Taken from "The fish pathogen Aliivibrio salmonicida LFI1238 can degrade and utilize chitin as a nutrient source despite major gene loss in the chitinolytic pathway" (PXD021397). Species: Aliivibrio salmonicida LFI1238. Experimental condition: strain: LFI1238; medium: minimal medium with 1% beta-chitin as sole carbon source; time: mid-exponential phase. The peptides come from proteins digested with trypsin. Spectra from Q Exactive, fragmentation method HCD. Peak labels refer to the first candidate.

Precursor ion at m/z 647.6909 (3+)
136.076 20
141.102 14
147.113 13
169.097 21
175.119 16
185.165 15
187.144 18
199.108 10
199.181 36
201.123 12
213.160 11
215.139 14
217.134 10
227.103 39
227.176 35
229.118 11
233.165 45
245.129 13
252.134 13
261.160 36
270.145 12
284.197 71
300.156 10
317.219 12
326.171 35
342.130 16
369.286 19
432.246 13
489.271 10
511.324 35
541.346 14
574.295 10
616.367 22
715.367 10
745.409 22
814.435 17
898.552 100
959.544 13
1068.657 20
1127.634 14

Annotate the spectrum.
| m/z | ion |
|---|---|
| 147.113 | y1 |
| 317.219 | y3 |
| 432.246 | y4 |
| 616.367 | y6 |
| 745.409 | y7 |
| 959.544 | y9 |
| 1127.634 | y11 |
| 261.160 | b2 |
| 489.271 | b4 |
| 715.367 | b6 |
| 814.435 | b7 |
| 233.165 | a2 |
| 252.134 | internal PAT-H2O |
| 270.145 | internal PAT |
| 300.156 | internal AID |
| 326.171 | internal LDP |
| 342.130 | internal DPE |

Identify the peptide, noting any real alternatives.
LFLDPEVPATLEAIDAVK
P(correct): 0.99
Probably co-isolated: LLGLPFIAVVPR (2+), giving y1 175.119, b2 227.176, b3 284.197, y5 541.346, y8 898.552, y10 1068.657